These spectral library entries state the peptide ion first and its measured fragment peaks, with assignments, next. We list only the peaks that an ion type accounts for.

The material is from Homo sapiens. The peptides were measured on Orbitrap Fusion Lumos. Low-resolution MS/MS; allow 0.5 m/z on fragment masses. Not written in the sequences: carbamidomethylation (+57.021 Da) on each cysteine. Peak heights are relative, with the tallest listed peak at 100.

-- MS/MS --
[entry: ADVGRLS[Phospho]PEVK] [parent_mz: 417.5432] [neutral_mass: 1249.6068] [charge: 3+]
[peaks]
[129.08, 59](y1-H2O) [147.03, 70](y1) [159.01, 61](a2)
[187.06, 64](b2) [246.19, 100](y2) [375.36, 9](y3)
[434.27, 61](y8-H3PO4++) [472.37, 50](y4) [483.17, 26](y8++)
[532.69, 41](y9++) [590.37, 14](y10++) [654.40, 10](y6-H3PO4)
P(correct): 0.99

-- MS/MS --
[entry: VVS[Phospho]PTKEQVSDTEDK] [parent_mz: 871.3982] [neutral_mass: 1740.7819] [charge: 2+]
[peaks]
[129.07, 10](y1-H2O) [147.13, 6](y1) [262.15, 13](y2)
[268.28, 5](b3-H3PO4) [366.32, 3](b3) [391.20, 4](y3)
[492.26, 14](y4) [589.97, 4](y10++) [688.93, 11](y12++)
[694.45, 8](y6) [723.39, 31](b7-H3PO4) [763.52, 3](y13-H2O++)
[822.42, 100](p-H3PO4++) [1050.63, 10](y9) [1178.59, 4](y10)
P(correct): 0.99